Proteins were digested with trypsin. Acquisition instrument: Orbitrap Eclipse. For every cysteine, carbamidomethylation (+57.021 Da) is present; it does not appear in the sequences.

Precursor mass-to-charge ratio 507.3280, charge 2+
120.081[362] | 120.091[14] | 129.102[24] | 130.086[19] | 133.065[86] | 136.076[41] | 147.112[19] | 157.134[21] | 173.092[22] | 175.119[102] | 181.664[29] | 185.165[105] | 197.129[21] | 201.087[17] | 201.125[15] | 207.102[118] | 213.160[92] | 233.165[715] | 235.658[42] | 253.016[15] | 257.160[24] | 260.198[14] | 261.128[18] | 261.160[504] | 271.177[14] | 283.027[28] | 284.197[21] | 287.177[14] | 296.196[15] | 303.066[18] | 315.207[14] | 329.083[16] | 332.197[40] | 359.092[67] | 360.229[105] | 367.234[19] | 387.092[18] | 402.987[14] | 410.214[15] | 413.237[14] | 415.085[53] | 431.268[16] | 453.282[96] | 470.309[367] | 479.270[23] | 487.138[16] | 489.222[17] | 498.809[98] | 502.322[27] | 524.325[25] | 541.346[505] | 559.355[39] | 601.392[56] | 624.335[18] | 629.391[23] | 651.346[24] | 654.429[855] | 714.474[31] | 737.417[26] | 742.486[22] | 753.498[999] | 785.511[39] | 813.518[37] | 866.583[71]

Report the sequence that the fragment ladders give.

The precursor at m/z 507.3280 with charge 2+ has a neutral mass of 1012.641 Da.

y ladder as read from the C-terminus, with water plus a proton (19.018) as the base:
y1 175.119: +156.101 = R
y(n) 470.309: +295.190 = a gap that this step does not resolve
y(n) 541.346: +71.037 = A
y(n) 654.429: +113.083 = L/I
y(n) 753.498: +99.069 = V
y(n) 866.583: +113.085 = L/I
The whole peptide (MH+) lies 147.07 above the last y ion, matching F

b-ion series, N-terminus onward, starting at 1.007 (a proton):
b2 261.160: +260.153 = a gap (could be F + L/I, in either order)
b3 360.229: +99.069 = V

Partial sequence: FLVLA[295.190]R. I and L are not distinguished.

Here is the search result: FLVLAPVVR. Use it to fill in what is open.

- PVV: calculated 295.190, observed 295.190
Peptide mass: 1012.643 Da (calculated).

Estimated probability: 0.99
What each peak is:
120.081: immonium F
175.119: y1
185.165: int LV-CO
197.129: int PV
213.160: int LV
233.165: a2
235.658: y4^2
257.160: y2-NH3
261.160: b2
271.177: y5^2
284.197: int VLA
296.196: int PVV
360.229: b3
367.234: int APVV
453.282: y4-NH3
470.309: y4
524.325: y5-NH3
541.346: y5
654.429: y6
753.498: y7
866.583: y8
Apparently also in the isolation window: QTALVELLK [z=2] - y1 147.112, y2 260.198, y4 502.322, y5 601.392, y6 714.474, y7 785.511